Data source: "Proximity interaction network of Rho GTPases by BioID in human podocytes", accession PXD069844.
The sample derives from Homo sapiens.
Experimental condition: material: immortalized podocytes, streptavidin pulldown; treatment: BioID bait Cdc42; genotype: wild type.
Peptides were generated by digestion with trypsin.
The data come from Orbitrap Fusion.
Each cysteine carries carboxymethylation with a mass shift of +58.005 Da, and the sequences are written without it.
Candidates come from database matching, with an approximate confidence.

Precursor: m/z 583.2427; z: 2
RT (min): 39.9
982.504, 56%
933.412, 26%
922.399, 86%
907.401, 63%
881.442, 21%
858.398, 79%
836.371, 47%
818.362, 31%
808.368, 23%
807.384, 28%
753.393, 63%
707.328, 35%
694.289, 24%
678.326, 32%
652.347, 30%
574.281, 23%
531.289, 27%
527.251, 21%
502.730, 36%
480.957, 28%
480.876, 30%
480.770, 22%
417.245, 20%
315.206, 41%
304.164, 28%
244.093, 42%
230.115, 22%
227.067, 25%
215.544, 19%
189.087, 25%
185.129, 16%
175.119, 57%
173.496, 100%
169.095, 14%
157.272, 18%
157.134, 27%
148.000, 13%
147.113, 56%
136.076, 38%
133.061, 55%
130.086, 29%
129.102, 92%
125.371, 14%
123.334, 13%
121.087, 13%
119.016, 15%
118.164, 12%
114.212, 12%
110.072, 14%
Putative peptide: DQDEM[+15.9949]NLER
Assignment confidence: 99%
Elemental formula: C44H72N14O21S
Calculated monoisotopic mass: 1164.4717 Da
Precursor error: -0.7 ppm
Bonds covered: 6 of 8
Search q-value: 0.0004
Source protein: SH3 and PX domain-containing protein 2B (SH3PXD2B, A1X283)
Order not fixed by the main ion series: D1-Q2, D3-E4
Identified fragments: {"175.119": "y(1)", "227.067": "b(2)-NH3", "244.093": "b(2)", "304.164": "y(2)", "417.245": "y(3)", "531.289": "y(4)", "678.326": "y(5)", "858.398": "y(7)-CH4SO", "922.399": "y(7)"}